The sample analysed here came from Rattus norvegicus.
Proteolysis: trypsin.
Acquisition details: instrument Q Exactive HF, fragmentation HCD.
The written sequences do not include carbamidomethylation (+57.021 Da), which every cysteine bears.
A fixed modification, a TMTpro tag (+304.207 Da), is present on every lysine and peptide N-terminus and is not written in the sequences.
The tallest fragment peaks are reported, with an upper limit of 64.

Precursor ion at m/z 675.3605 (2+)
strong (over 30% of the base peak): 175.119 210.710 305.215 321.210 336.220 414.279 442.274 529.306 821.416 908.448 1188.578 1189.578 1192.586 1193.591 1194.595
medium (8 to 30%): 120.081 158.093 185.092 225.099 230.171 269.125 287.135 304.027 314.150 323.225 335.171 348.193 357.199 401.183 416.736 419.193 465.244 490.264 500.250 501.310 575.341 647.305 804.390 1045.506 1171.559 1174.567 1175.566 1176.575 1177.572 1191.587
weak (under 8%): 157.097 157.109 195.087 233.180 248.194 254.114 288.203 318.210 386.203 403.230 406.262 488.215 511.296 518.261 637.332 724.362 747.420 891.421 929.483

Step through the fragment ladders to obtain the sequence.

Precursor m/z = 675.3605, charge = 2+, neutral mass = 1348.706 Da.

y ions in order from the C-terminus, measured from water plus a proton (19.018):
y1 175.119: +156.101 = R
y3 403.230: +228.111 = a gap consistent with D + L/I, or E + V, or M + P
y4 490.264: +87.034 = S
y5 637.332: +147.068 = F
y6 724.362: +87.030 = S
y7 821.416: +97.054 = P
y8 908.448: +87.032 = S
Subtracting the last y ion from MH+: 441.27 = H with the terminal +304.21

Reading from the N-terminal end, the b series starts at a proton (1.007):
b1 442.274: +441.267 = H with the terminal +304.21
b2 529.306: +87.032 = S

So far the sequence reads HSPSFS(228.111 Da)R, with masses in place of the unread parts.

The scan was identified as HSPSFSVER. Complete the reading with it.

228.111 Da is VE, whose residues add up to 228.111.
Whole peptide: calculated 1348.706 Da, measured 1348.706.

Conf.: confident
Fragment matches: {"y1": 175.119, "y3": 403.230, "y4": 490.264, "y5": 637.332, "y6": 724.362, "y7": 821.416, "y8": 908.448, "b1": 442.274, "b2": 529.306, "b4^2+": 357.199, "y1-H2O": 157.109, "y1-NH3": 158.093, "y2-NH3": 287.135, "y3-NH3": 386.203, "y7-NH3": 804.390, "y8-NH3": 891.421, "b2-H2O": 511.296, "b4-H2O^2+": 348.193, "b6-H2O": 929.483, "b6-H2O^2+": 465.244, "a1": 414.279, "a2": 501.310, "internal SPSF": 419.193, "internal PSFSV": 518.261, "internal PSFSVE": 647.305, "imm. F": 120.081, "whole tag": 305.215}